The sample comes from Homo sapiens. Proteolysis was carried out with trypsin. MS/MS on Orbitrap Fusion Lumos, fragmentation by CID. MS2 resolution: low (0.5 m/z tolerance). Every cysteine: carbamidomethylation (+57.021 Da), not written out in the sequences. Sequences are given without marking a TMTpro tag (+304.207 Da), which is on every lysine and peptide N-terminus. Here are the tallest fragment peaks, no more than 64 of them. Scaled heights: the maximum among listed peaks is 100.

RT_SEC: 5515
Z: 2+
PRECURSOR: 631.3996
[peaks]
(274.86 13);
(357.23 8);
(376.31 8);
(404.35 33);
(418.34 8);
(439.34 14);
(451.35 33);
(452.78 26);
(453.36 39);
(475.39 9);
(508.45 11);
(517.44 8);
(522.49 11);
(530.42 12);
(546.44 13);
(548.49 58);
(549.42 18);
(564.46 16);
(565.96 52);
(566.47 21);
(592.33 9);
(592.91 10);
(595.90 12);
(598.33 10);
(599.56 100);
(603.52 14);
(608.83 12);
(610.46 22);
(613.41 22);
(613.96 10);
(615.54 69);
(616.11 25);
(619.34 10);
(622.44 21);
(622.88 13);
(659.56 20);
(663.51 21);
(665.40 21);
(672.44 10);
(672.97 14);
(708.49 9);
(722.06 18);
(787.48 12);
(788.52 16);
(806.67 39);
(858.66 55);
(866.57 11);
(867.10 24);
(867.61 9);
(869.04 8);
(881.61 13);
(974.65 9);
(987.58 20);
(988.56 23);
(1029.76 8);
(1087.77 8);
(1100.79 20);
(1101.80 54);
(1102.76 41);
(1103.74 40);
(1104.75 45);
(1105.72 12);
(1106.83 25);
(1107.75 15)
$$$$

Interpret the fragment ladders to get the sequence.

The 2+ precursor at m/z 631.3996 corresponds to a neutral mass of 1260.785 Da.

In the y series, reading runs from the C-terminus and begins at water plus a proton (19.018):
y 603.52: +584.50 = a stretch that the mass alone does not identify
y 787.48: +183.96 = maybe A + L/I, or P + S; order not shown
y 858.66: +71.18 = A
MH+ - last y ion: 403.13 = V with the terminal +304.21

We read the b series from the N-terminus, starting from a proton (1.007):
b1 404.35: +403.34 = V with the terminal +304.21
b2 475.39: +71.04 = A
b3 546.44: +71.05 = A
b4 659.56: +113.12 = L/I
b5 806.67: +147.11 = F
b7 974.65: +167.98 = maybe A + P; order not shown
b8 1087.77: +113.12 = L/I
Difference between MH+ less water and the last b ion: 156.01 = R

Result: VAALF(167.98 Da)LR, incomplete where a mass is shown. I and L are not distinguished.

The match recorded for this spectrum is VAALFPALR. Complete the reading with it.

167.98: PA, 168.090 by calculation
Calculated mass 1260.788 Da; observed 1260.785 Da.

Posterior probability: 99%
Marked peaks:
ion	m/z
a1+	376.31
b1+	404.35
y4-NH3+	439.34
b2+	475.39
b3+	546.44
y5+	603.52
prec-H2O++	622.44
b4+	659.56
y7+	787.48
b5-H2O+	788.52
b5+	806.67
y8+	858.66
b7+	974.65
b8+	1087.77